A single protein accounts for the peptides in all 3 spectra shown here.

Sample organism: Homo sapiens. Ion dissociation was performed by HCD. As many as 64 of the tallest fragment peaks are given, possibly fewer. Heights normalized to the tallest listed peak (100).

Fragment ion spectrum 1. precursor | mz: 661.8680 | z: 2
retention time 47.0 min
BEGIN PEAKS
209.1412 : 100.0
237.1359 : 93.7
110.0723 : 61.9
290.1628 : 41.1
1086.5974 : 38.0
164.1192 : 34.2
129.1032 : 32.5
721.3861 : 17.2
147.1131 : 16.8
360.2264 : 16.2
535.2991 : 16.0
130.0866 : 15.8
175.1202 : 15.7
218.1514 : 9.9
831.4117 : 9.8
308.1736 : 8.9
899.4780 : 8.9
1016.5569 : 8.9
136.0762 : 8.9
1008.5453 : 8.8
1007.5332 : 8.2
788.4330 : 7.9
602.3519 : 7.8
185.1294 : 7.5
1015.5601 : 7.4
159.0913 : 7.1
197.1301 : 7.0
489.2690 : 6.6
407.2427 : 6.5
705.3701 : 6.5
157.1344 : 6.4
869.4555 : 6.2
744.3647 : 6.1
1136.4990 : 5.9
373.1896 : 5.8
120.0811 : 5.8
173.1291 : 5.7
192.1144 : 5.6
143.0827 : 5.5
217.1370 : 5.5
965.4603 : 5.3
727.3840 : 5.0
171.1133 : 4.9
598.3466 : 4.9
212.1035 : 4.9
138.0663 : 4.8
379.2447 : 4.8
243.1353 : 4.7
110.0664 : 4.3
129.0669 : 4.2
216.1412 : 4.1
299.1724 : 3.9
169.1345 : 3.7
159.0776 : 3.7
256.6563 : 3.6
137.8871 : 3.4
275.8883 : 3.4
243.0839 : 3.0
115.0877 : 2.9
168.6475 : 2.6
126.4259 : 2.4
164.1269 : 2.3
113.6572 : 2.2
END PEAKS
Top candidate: HVAVQWLEAAAK, 99%
Peak labels:
BEGIN PEAKS
209.1412 : 100.0 "a2+"
237.1359 : 93.7 "b2+"
110.0723 : 61.9 "H immonium"
290.1628 : 41.1 "b3-H2O+"
1086.5974 : 38.0 "y10+"
164.1192 : 34.2 "?"
129.1032 : 32.5 "y1-H2O+"
721.3861 : 17.2 "b6+"
147.1131 : 16.8 "y1+"
360.2264 : 16.2 "y4+"
535.2991 : 16.0 "b5+"
130.0866 : 15.8 "y1-NH3+"
175.1202 : 15.7 "?"
218.1514 : 9.9 "y2+"
831.4117 : 9.8 "?"
308.1736 : 8.9 "b3+"
899.4780 : 8.9 "?"
1016.5569 : 8.9 "y9+ M+1"
136.0762 : 8.9 "?"
1008.5453 : 8.8 "?"
1007.5332 : 8.2 "?"
788.4330 : 7.9 "y7+"
602.3519 : 7.8 "y6+"
185.1294 : 7.5 "?"
1015.5601 : 7.4 "y9+"
159.0913 : 7.1 "W immonium"
197.1301 : 7.0 "?"
489.2690 : 6.6 "y5+"
407.2427 : 6.5 "b4+"
705.3701 : 6.5 "?"
157.1344 : 6.4 "?"
869.4555 : 6.2 "?"
744.3647 : 6.1 "?"
1136.4990 : 5.9 "?"
373.1896 : 5.8 "?"
120.0811 : 5.8 "?"
173.1291 : 5.7 "?"
192.1144 : 5.6 "?"
143.0827 : 5.5 "internal-AA"
217.1370 : 5.5 "?"
965.4603 : 5.3 "?"
727.3840 : 5.0 "?"
171.1133 : 4.9 "internal-VA"
598.3466 : 4.9 "?"
212.1035 : 4.9 "?"
138.0663 : 4.8 "?"
379.2447 : 4.8 "a4+"
243.1353 : 4.7 "internal-LE"
110.0664 : 4.3 "?"
129.0669 : 4.2 "?"
216.1412 : 4.1 "?"
299.1724 : 3.9 "internal-AVQ"
169.1345 : 3.7 "?"
159.0776 : 3.7 "?"
256.6563 : 3.6 "?"
137.8871 : 3.4 "?"
275.8883 : 3.4 "?"
243.0839 : 3.0 "?"
115.0877 : 2.9 "internal-AA-CO"
168.6475 : 2.6 "?"
126.4259 : 2.4 "?"
164.1269 : 2.3 "?"
113.6572 : 2.2 "?"
END PEAKS

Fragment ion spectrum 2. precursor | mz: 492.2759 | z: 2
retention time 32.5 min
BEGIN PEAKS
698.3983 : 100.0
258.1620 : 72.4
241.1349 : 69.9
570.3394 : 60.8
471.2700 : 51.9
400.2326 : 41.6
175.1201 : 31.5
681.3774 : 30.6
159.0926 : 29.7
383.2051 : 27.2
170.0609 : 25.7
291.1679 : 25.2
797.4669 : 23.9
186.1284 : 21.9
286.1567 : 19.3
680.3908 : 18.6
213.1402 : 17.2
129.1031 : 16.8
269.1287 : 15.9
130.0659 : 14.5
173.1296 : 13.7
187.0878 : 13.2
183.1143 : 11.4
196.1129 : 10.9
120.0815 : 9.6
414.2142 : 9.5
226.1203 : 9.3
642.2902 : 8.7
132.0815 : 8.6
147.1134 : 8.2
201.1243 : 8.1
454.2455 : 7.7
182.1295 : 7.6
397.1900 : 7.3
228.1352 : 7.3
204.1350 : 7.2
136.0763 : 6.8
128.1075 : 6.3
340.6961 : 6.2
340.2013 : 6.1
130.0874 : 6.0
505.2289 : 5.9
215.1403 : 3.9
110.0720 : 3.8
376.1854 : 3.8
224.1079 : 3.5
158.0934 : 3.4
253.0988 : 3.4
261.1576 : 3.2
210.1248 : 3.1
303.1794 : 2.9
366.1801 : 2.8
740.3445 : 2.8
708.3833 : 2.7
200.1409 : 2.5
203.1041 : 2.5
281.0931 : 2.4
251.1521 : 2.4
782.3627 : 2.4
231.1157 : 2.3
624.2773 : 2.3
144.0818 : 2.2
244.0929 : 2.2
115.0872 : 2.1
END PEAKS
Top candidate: WVQVAPQR, 99%
Peak labels:
BEGIN PEAKS
698.3983 : 100.0 "y6+"
258.1620 : 72.4 "a2+"
241.1349 : 69.9 "?"
570.3394 : 60.8 "y5+"
471.2700 : 51.9 "y4+"
400.2326 : 41.6 "y3+"
175.1201 : 31.5 "y1+"
681.3774 : 30.6 "b6+"
159.0926 : 29.7 "W immonium"
383.2051 : 27.2 "y3-NH3+"
170.0609 : 25.7 "?"
291.1679 : 25.2 "?"
797.4669 : 23.9 "y7+"
186.1284 : 21.9 "?"
286.1567 : 19.3 "b2+"
680.3908 : 18.6 "?"
213.1402 : 17.2 "?"
129.1031 : 16.8 "?"
269.1287 : 15.9 "?"
130.0659 : 14.5 "?"
173.1296 : 13.7 "?"
187.0878 : 13.2 "?"
183.1143 : 11.4 "?"
196.1129 : 10.9 "?"
120.0815 : 9.6 "?"
414.2142 : 9.5 "b3+"
226.1203 : 9.3 "internal-PQ"
642.2902 : 8.7 "?"
132.0815 : 8.6 "?"
147.1134 : 8.2 "?"
201.1243 : 8.1 "?"
454.2455 : 7.7 "y4-NH3+"
182.1295 : 7.6 "?"
397.1900 : 7.3 "b3-NH3+"
228.1352 : 7.3 "internal-VQ"
204.1350 : 7.2 "?"
136.0763 : 6.8 "?"
128.1075 : 6.3 "?"
340.6961 : 6.2 "?"
340.2013 : 6.1 "?"
130.0874 : 6.0 "?"
505.2289 : 5.9 "?"
215.1403 : 3.9 "?"
110.0720 : 3.8 "?"
376.1854 : 3.8 "?"
224.1079 : 3.5 "?"
158.0934 : 3.4 "y1-NH3+"
253.0988 : 3.4 "?"
261.1576 : 3.2 "?"
210.1248 : 3.1 "?"
303.1794 : 2.9 "y2+"
366.1801 : 2.8 "?"
740.3445 : 2.8 "?"
708.3833 : 2.7 "?"
200.1409 : 2.5 "internal-VQ-CO"
203.1041 : 2.5 "?"
281.0931 : 2.4 "?"
251.1521 : 2.4 "?"
782.3627 : 2.4 "?"
231.1157 : 2.3 "?"
624.2773 : 2.3 "?"
144.0818 : 2.2 "?"
244.0929 : 2.2 "?"
115.0872 : 2.1 "?"
END PEAKS

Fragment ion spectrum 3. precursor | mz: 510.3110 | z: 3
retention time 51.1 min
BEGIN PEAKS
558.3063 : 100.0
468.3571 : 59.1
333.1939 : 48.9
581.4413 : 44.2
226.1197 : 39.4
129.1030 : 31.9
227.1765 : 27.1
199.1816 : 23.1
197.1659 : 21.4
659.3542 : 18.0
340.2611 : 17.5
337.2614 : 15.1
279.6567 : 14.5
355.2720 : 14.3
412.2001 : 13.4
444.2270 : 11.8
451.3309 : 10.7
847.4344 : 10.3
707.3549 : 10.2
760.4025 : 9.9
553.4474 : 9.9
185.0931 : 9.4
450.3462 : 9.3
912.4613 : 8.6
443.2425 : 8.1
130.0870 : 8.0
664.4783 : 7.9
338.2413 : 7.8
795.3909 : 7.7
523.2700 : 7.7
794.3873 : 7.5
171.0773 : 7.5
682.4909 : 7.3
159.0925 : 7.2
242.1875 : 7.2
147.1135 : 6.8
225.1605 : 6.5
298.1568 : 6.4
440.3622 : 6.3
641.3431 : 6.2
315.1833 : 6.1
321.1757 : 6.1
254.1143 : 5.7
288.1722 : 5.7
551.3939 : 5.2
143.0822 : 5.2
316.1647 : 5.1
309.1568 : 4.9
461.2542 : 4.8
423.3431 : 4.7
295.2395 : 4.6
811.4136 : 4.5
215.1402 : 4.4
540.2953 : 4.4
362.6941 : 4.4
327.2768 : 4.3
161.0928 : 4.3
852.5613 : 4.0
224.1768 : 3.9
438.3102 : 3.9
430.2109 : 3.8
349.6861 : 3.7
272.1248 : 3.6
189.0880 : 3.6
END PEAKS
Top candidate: KLLLITSTTPQWK, 99%
Peak labels:
BEGIN PEAKS
558.3063 : 100.0 "y4+"
468.3571 : 59.1 "b4+"
333.1939 : 48.9 "y2+"
581.4413 : 44.2 "b5+"
226.1197 : 39.4 "internal-PQ"
129.1030 : 31.9 "y1-H2O+"
227.1765 : 27.1 "internal-LL"
199.1816 : 23.1 "internal-LL-CO"
197.1659 : 21.4 "?"
659.3542 : 18.0 "y5+"
340.2611 : 17.5 "internal-LLL"
337.2614 : 15.1 "b3-H2O+"
279.6567 : 14.5 "y4++"
355.2720 : 14.3 "b3+"
412.2001 : 13.4 "internal-PQW"
444.2270 : 11.8 "y3-NH3+"
451.3309 : 10.7 "b4-NH3+"
847.4344 : 10.3 "y7+"
707.3549 : 10.2 "?"
760.4025 : 9.9 "y6+"
553.4474 : 9.9 "a5+"
185.0931 : 9.4 "?"
450.3462 : 9.3 "b4-H2O+"
912.4613 : 8.6 "?"
443.2425 : 8.1 "y3-H2O+"
130.0870 : 8.0 "y1-NH3+"
664.4783 : 7.9 "b6-H2O+"
338.2413 : 7.8 "b3-NH3+"
795.3909 : 7.7 "?"
523.2700 : 7.7 "?"
794.3873 : 7.5 "?"
171.0773 : 7.5 "internal-TS-H2O"
682.4909 : 7.3 "b6+"
159.0925 : 7.2 "W immonium"
242.1875 : 7.2 "b2+"
147.1135 : 6.8 "y1+"
225.1605 : 6.5 "b2-NH3+"
298.1568 : 6.4 "?"
440.3622 : 6.3 "a4+"
641.3431 : 6.2 "y5-H2O+"
315.1833 : 6.1 "y2-H2O+"
321.1757 : 6.1 "y5-H2O++"
254.1143 : 5.7 "?"
288.1722 : 5.7 "?"
551.3939 : 5.2 "?"
143.0822 : 5.2 "?"
316.1647 : 5.1 "y2-NH3+"
309.1568 : 4.9 "?"
461.2542 : 4.8 "y3+"
423.3431 : 4.7 "?"
295.2395 : 4.6 "?"
811.4136 : 4.5 "?"
215.1402 : 4.4 "internal-IT"
540.2953 : 4.4 "y4-H2O+"
362.6941 : 4.4 "?"
327.2768 : 4.3 "a3+"
161.0928 : 4.3 "internal-TS-CO"
852.5613 : 4.0 "b8-H2O+"
224.1768 : 3.9 "b2-H2O+"
438.3102 : 3.9 "?"
430.2109 : 3.8 "?"
349.6861 : 3.7 "?"
272.1248 : 3.6 "?"
189.0880 : 3.6 "internal-TS"
END PEAKS

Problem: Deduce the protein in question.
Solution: Kelch repeat and BTB domain-containing protein 7 (KBTBD7, Q8WVZ9).

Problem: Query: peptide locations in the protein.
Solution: HVAVQWLEAAAK (241-252), KLLLITSTTPQWK (567-579), WVQVAPQR (668-675).

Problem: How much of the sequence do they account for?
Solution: They cover 33 of 684 residues (5%).